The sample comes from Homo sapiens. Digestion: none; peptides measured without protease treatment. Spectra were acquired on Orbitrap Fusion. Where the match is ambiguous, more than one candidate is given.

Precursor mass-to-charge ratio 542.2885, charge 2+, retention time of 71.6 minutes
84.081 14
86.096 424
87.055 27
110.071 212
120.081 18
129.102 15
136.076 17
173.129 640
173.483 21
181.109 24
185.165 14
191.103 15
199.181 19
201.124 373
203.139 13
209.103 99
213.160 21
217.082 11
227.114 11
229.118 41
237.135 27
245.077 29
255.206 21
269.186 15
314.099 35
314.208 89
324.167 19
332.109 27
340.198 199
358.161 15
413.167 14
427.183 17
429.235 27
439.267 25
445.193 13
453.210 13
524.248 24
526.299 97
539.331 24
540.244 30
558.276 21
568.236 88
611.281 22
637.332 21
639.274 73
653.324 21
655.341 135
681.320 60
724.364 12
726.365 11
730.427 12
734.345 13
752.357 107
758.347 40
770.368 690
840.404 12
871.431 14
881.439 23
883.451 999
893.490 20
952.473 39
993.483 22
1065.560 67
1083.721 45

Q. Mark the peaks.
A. 883.451 = y8, 770.368 = y7, 173.129 = a2, 86.096 = Imm-L/I, 201.124 = b2, 110.071 = Imm-H, 340.198 = y3, 655.341 = y6, 752.357 = y7-H2O, 209.103 = int. HA, 526.299 = y5, 314.208 = b3, 229.118 = int. ID, 952.473 = b9, 314.099 = int. DES-H2O, 245.077 = int. DE, 332.109 = int. DES, 429.235 = b4, 237.135 = int. VH, 439.267 = y4, 181.109 = int. HA-CO, 881.439 = b8, 637.332 = y6-H2O, 558.276 = b5, 324.167 = int. SVH, 358.161 = int. IDE, 203.139 = y2, 453.210 = int. ESVH, 445.193 = int. IDES, 217.082 = int. ES, 726.365 = b7-H2O

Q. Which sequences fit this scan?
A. SLIDESVHAL
Confidence in the match: 0.99

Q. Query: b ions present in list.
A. b2, b3, b4, b5, b8 and b9.

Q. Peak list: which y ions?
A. y2, y3, y4, y5, y6, y7 and y8.

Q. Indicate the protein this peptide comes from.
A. Phosphatidylinositol 3-kinase catalytic subunit type 3 (PIK3C3, Q8NEB9), residues 861 to 870.